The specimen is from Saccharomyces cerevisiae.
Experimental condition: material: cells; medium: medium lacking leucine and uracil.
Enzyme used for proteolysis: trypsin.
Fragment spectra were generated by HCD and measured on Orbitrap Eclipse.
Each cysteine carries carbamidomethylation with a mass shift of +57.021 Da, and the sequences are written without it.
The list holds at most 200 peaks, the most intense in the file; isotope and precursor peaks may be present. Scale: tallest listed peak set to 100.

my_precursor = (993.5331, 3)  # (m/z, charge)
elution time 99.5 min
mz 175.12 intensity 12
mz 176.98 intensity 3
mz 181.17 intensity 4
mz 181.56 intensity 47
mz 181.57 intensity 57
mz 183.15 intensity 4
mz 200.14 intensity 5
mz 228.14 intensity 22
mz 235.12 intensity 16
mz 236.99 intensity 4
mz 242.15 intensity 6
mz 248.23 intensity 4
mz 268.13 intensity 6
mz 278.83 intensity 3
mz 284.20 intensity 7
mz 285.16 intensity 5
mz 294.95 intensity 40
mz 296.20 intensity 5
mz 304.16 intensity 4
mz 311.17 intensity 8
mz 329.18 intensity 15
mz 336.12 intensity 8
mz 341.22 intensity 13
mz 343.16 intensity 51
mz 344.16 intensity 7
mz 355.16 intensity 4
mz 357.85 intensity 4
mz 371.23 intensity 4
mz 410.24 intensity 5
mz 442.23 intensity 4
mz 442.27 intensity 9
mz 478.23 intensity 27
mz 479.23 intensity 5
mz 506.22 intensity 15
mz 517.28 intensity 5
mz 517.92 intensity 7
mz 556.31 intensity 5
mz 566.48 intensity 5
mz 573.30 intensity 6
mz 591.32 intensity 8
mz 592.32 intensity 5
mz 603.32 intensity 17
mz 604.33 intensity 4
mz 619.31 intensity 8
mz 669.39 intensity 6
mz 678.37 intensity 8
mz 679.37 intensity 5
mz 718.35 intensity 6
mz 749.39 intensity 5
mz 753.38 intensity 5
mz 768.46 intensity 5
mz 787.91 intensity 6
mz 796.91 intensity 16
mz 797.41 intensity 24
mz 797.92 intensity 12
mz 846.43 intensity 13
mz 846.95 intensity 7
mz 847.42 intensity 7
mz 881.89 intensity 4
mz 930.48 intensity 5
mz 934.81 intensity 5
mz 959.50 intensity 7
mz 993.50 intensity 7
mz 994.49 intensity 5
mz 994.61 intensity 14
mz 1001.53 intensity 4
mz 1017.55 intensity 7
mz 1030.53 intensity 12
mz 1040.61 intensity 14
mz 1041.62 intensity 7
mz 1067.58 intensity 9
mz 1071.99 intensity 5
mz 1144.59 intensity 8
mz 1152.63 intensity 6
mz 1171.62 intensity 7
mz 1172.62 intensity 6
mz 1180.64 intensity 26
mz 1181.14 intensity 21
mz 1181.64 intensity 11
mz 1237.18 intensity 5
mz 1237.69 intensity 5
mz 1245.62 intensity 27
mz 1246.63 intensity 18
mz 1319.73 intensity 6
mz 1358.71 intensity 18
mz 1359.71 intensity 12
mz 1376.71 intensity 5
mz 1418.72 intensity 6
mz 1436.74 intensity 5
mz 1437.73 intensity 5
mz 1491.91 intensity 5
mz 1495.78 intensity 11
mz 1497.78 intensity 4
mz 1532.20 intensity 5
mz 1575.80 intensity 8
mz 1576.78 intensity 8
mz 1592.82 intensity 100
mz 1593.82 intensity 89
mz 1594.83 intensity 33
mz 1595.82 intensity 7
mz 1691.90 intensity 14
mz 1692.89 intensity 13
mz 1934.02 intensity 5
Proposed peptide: K[Acetyl]GDYLGK[Acetyl]TVQIVPHLTNAIQDWIER
Assignment confidence: probable, 90%
Elemental formula: C135H212N36O40
Calculated monoisotopic mass: 2977.5662 Da
Intensity explained: 64%
Bonds covered: 17 of 24
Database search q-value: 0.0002
Species: Saccharomyces cerevisiae
Peaks accounted for: y13 1592.82, y13 isotope 1593.82, b3 343.16, y13 2nd isotope 1594.83, a4 478.23, y10 1245.62, y20^2+ 1180.64, y13^2+ isotope 797.41, b2 228.14, y20^2+ isotope 1181.14, y10 isotope 1246.63, y11 1358.71, y4 603.32, internal PH 235.12, y13^2+ 796.91, b4 506.22, internal GK[Acetyl]T 329.18, y14 1691.90, y14 isotope 1692.89, b7 846.43, internal LGK[Acetyl] 341.22, y11 isotope 1359.71, y13^2+ 2nd isotope 797.92, y1 175.12, y8 1030.53, y12 1495.78, y20^2+ 2nd isotope 1181.64, internal LGK[Acetyl]T 442.27, b5 619.31, y9 1144.59, internal GK[Acetyl]T-H2O 311.17, y13-NH3 1575.80, a5 591.32, internal GDY 336.12, y13 3rd isotope 1595.82, y7 959.50, b3 isotope 344.16, y13-H2O^2+ 787.91, y5 718.35, internal QI 242.15, a4 isotope 479.23, y21^2+ isotope 1237.69, a2 200.14, y21^2+ 1237.18, a5 isotope 592.32, y4 isotope 604.33, y2 304.16, internal K[Acetyl]TV 371.23